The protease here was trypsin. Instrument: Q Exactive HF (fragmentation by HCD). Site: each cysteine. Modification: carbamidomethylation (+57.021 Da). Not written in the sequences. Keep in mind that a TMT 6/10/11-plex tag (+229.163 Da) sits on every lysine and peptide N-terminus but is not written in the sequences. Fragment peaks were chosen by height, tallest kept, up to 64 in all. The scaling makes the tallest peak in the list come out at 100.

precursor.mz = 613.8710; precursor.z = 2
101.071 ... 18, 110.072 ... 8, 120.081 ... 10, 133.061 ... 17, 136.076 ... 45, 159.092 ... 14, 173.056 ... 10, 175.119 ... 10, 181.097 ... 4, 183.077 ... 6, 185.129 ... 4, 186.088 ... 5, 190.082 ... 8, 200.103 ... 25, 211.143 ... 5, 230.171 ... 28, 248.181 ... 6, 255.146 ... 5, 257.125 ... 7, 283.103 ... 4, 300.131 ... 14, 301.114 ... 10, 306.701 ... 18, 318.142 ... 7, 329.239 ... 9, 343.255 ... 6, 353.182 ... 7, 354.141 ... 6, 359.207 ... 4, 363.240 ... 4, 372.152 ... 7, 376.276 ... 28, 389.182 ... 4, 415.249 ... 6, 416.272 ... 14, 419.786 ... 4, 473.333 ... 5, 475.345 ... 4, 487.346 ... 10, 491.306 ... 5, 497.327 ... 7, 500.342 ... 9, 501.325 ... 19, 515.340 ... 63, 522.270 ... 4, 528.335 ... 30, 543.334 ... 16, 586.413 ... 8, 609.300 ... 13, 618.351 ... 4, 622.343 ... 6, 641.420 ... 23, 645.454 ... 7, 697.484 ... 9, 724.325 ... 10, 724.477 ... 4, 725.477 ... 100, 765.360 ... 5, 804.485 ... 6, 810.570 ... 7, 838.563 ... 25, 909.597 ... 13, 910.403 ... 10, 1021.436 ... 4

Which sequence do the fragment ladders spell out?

With a charge of 2+, the precursor at m/z 613.8710 amounts to 1225.727 Da as a neutral molecule.

y fragments, read from the C-terminus, starting with one water and one proton (19.018):
y1 133.061: +114.043 = N
y2 190.082: +57.021 = G
y3 318.142: +128.060 = Q
y4 389.182: +71.040 = A
Subtracting the last y ion from MH+: 837.55 = residues not identified by this step

b ladder, starting at 1.007 for a proton, read from the N-terminus:
b1 329.239: +328.232 = V with the terminal +229.16
b2 416.272: +87.033 = S
b3 515.340: +99.068 = V
b5 725.477: +210.137 = possibly L/I + P
b6 838.563: +113.086 = L/I
b7 909.597: +71.034 = A
Last b ion to whole peptide (MH+, less water): 299.13 = residues not identified by this step

Reading, N- to C-terminus: VSV<210.137>LAQGN (unresolved stretches are given as masses). L = Leu or Ile.

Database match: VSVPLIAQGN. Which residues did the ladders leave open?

Gap 210.137 -> PL (210.137)
Its calculated mass is 1225.723 Da, and the precursor gives 1225.727.

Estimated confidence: near certain
Peak labels:
- 101.07: imm Q
- 133.06: y1
- 173.06: y2-NH3
- 190.08: y2
- 230.17: cleaved tag
- 257.13: AQG internal
- 300.13: y3-H2O
- 301.11: y3-NH3
- 318.14: y3
- 329.24: b1
- 372.15: y4-NH3
- 389.18: y4
- 416.27: b2
- 487.35: a3
- 497.33: b3-H2O
- 515.34: b3
- 697.48: a5
- 725.48: b5
- 810.57: a6
- 838.56: b6
- 909.60: b7